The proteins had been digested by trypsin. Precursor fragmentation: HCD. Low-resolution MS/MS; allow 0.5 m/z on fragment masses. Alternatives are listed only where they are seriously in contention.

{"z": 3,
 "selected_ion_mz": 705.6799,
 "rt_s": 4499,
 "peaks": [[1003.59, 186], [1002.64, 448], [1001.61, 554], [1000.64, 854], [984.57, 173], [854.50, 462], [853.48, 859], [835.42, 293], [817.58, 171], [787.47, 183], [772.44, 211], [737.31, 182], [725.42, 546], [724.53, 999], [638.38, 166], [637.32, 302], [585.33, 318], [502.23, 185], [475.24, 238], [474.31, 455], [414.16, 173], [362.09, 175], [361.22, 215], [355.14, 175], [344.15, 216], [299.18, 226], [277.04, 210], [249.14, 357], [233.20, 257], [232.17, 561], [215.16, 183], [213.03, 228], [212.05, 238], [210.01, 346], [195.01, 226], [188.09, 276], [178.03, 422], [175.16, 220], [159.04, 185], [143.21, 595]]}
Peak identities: y1 +R 175.16, y2 +G 232.17, y3 +E 361.22, y4 +I 474.31, y5 +Y 637.32, y6 +S 724.53, y7 +E 853.48, y8 +F 1000.64, y12^2 737.31, y13^2 +T 787.47, b2 +(cam)-LQ 299.18, b3 +D 414.16, b6 +KTE 772.44, b8^2 +TE 502.23, y2-NH3 215.16, y3-NH3 344.15, y7-H2O 835.42, a1 143.21, y5 isotope 638.38, y6 isotope 725.42, y7 isotope 854.50, y8 isotope 1001.61
Peptide call: (cam)-LQDKTETELFESYIEGR (moderate, 70%)
Measured neutral mass: 2114.018 Da